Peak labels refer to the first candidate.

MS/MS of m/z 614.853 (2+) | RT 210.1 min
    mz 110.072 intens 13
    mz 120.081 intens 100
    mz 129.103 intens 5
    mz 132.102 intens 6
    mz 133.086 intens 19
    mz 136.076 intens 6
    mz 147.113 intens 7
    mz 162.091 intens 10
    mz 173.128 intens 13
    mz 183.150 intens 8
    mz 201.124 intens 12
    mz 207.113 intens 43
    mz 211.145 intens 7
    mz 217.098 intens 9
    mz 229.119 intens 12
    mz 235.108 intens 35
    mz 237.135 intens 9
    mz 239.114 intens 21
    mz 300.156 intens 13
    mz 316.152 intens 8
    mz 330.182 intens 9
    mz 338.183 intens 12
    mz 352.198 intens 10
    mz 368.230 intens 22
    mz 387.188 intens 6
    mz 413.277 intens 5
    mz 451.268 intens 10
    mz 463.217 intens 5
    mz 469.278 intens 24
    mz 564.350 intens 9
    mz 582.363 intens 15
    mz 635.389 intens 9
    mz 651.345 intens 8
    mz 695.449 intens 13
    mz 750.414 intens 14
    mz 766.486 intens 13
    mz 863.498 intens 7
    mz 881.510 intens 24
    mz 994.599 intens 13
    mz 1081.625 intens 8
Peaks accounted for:
mz,ion
132.102,y1
368.230,y3
469.278,y4
582.363,y5
695.449,y6
766.486,y7
881.510,y8
994.599,y9
1081.625,y10
235.108,b2
463.217,b4
451.268,y4-H2O
564.350,y5-H2O
863.498,y8-H2O
217.098,b2-H2O
330.182,b3-H2O
207.113,a2
173.128,int. SL-CO
201.124,int. SL
229.119,int. LD
237.135,int. HV
239.114,int. TH
300.156,int. LDA
316.152,int. SLD
338.183,int. THV
352.198,int. ITH
387.188,int. SLDA
110.072,immonium H
120.081,immonium F
Assignment: FSLDALITHVL (99%)
Modifications: none
Calculated mass: 1227.6863 Da
Share of listed intensity explained: 83%
Bonds covered: 9 of 10
Order taken from the database: H9-V10

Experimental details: Organism(s): Homo sapiens. Sample details: method: Q Exactive, LC-MS/MS. Fragmentation was done with HCD.